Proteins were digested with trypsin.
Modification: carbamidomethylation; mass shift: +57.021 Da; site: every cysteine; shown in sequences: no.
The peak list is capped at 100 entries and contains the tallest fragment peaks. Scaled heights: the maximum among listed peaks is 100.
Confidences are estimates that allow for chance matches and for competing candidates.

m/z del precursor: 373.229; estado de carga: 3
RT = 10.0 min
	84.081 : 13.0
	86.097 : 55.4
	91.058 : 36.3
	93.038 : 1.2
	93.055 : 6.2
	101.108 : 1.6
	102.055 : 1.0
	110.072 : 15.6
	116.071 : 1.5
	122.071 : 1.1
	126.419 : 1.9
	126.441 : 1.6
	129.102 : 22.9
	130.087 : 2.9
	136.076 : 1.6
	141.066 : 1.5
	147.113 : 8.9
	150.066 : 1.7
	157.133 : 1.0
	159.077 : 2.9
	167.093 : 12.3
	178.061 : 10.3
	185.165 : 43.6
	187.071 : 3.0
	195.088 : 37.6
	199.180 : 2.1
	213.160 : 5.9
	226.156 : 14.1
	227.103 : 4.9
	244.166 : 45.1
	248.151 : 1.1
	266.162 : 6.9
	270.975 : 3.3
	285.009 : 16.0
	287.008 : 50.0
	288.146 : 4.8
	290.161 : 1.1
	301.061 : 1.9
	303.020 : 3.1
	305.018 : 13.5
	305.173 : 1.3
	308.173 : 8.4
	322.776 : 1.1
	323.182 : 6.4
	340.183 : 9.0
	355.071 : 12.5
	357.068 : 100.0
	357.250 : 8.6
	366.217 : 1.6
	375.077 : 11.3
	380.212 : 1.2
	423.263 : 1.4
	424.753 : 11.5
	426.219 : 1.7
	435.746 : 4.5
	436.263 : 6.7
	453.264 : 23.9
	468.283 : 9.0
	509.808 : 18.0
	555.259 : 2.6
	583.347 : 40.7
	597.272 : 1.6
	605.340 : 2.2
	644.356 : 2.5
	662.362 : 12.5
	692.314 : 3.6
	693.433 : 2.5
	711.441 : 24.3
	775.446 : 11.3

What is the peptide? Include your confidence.
- VLGHKPELPK	99%

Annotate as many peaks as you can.
84.081: imm. K-17
86.097: imm. L/I
101.108: imm. K
102.055: imm. E
110.072: imm. H
129.102: y1-18
130.087: y1-17
147.113: y1
185.165: a2
213.160: b2
226.156: y2-18
244.166: y2
308.173: internal LGH
323.182: internal GHK
357.250: y3
424.753: y7(2+)
453.264: y8(2+)
468.283: y4-18
509.808: y9(2+)
583.347: y5
693.433: y6-18
711.441: y6

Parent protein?
Carotenoid cleavage dioxygenase 1 (SMACR_08627, A0A8S8ZKP2), residues 211 to 220.